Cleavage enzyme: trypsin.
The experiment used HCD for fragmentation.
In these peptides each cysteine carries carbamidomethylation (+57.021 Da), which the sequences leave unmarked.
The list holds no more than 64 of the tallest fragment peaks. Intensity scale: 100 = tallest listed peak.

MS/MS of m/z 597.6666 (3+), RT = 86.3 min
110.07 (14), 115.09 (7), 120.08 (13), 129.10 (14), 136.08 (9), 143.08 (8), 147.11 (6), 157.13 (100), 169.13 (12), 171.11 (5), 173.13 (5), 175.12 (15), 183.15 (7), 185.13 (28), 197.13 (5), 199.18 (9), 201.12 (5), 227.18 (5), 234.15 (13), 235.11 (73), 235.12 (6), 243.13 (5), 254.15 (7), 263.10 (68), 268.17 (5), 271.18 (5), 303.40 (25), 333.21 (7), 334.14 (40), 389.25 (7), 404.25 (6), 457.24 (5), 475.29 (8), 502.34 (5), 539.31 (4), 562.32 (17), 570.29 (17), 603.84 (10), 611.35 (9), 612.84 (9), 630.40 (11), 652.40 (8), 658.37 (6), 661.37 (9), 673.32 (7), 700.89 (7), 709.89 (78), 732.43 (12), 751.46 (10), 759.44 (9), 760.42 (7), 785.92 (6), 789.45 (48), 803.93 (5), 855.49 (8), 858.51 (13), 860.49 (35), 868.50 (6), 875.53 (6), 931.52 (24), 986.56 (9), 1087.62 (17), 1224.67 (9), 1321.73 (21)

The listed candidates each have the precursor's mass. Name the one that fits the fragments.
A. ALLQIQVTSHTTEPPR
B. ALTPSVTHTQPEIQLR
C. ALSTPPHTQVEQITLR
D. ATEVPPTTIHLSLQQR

Which one? C, ALSTPPHTQVEQITLR. Count the b and y ions that match: 5 for A, 6 for B, 17 for C and 2 for D.

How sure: 99%
Peaks accounted for: 175.12 y1, 389.25 y3, 502.34 y4, 630.40 y5, 759.44 y6, 858.51 y7, 986.56 y8, 1087.62 y9, 1224.67 y10, 612.84 y10^2, 1321.73 y11, 661.37 y11^2, 709.89 y12^2, 760.42 y13^2, 803.93 y14^2, 860.49 y15^2, 185.13 b2, 271.18 y2-NH3, 603.84 y10-H2O^2, 700.89 y12-H2O^2, 254.15 b3-H2O, 157.13 a2, 173.13 int LS-CO, 201.12 int LS, 235.12 int PH, 110.07 H immonium